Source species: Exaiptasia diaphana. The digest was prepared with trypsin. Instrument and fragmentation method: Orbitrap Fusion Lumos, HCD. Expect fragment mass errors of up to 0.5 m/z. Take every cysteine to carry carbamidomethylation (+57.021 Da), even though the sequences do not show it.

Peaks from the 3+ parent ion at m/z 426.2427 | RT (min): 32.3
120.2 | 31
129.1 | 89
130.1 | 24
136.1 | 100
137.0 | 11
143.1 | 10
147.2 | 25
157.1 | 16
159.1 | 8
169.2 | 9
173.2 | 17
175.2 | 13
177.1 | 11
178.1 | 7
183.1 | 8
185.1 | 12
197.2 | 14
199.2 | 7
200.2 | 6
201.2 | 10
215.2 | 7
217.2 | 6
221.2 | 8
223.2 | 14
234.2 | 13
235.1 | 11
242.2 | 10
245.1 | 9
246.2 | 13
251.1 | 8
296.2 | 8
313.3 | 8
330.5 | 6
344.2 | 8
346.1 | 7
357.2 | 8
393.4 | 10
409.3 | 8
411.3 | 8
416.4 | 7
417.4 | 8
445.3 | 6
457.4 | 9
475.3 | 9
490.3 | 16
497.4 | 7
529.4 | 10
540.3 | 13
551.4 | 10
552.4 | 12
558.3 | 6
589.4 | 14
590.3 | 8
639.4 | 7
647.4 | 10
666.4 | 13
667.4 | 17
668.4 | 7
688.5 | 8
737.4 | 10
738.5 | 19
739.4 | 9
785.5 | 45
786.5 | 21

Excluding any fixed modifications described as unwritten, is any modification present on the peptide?
No, none.

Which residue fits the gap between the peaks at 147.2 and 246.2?
Gap: 99.0 | Match: valine (V) | Residue mass: 99.1

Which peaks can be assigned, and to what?
136.1 [Y immonium]; 129.1 [y1-H2O]; 785.5 [y7]; 147.2 [y1]; 786.5 [y7 M+1]; 490.3 [y4]; 589.4 [y5 or b5]; 223.2 [a2]; 246.2 [y2]; 393.4 [y7²⁺]; 475.3 [b4-NH3]; 457.4 [y8²⁺]; 251.1 [b2]; 346.1 [b3-H2O]

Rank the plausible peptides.
YSLKPVVDEVK - confident

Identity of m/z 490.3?
Assignment for m/z 490.3: y4, i.e. the last 4 residues (DEVK), charge 1+.

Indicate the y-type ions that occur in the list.
y1, y2, y4, y7 and y8.

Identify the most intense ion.
The peak at m/z 136.1 comes from Y immonium, that is, the immonium ion of tyrosine.

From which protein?
Phosphoglycerate kinase (A0A913XBW2), residues 74 to 84.